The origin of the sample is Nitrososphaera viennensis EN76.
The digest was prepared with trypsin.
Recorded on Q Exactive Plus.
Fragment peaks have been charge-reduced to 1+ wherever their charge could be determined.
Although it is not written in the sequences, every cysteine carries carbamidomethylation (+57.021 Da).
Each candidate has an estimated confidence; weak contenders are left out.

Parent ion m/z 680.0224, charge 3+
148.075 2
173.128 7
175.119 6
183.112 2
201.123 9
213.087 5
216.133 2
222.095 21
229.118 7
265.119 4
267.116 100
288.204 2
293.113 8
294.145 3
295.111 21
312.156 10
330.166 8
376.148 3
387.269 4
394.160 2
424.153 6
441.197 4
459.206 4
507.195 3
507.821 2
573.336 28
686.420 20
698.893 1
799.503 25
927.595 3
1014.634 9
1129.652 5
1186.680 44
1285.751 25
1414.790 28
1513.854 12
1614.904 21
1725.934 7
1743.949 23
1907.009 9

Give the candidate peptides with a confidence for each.
MYETVEVGDSKLIGEVIR [secure]

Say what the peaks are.
173.128  internal TV-CO
175.119  y1
183.112  internal TV-H2O
201.123  internal TV
216.133  internal SK
229.118  internal VE
265.119  internal YE-CO
267.116  a2
288.204  y2
293.113  internal YE
295.111  b2
312.156  internal ETV-H2O
330.166  internal ETV
376.148  internal YET-H2O
387.269  y3
394.160  internal YET
424.153  b3
459.206  internal ETVE
507.195  b4-H2O
507.821  y9++
573.336  y5
686.420  y6
698.893  y13-H2O++
799.503  y7
927.595  y8
1014.634  y9
1129.652  y10
1186.680  y11
1285.751  y12
1414.790  y13
1513.854  y14
1614.904  y15
1725.934  y16-H2O
1743.949  y16
1907.009  y17